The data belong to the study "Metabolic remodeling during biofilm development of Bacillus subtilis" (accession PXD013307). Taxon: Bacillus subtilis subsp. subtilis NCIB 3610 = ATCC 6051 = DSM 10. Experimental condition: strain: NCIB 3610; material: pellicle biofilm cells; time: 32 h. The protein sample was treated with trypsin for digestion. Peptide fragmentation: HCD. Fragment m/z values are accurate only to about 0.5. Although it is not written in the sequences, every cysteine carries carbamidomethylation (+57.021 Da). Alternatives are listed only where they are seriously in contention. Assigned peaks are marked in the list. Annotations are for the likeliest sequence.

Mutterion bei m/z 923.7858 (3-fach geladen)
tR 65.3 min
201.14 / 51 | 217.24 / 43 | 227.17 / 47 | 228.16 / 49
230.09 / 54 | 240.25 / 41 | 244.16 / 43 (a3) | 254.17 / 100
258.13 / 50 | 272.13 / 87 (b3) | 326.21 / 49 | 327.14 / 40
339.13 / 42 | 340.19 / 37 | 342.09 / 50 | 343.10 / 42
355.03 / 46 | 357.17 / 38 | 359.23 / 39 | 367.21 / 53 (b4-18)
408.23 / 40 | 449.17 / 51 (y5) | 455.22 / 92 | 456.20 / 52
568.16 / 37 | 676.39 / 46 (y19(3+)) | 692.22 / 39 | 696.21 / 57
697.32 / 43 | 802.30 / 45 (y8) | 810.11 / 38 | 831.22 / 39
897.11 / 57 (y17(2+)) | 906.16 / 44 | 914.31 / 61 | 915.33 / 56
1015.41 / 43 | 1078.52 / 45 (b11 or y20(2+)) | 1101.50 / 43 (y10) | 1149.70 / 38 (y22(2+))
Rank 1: GITISAAESFTGGLFSEWLTDHSGASK
Conf.: 90%
Next best: n/a
Modifications: none
Chemical formula: C123H185N31O42
Calculated mass: 2768.3293 Da
Mass error: +2.2 ppm
Bonds covered: 7 of 26
Organism: Bacillus subtilis
Neutral mass: 2768.336 Da
Stretches of unproven order: G1-T3, I4-S5, A6-E8, S9-F10, T11-E17, W18-L19, T20-H22, S23-K27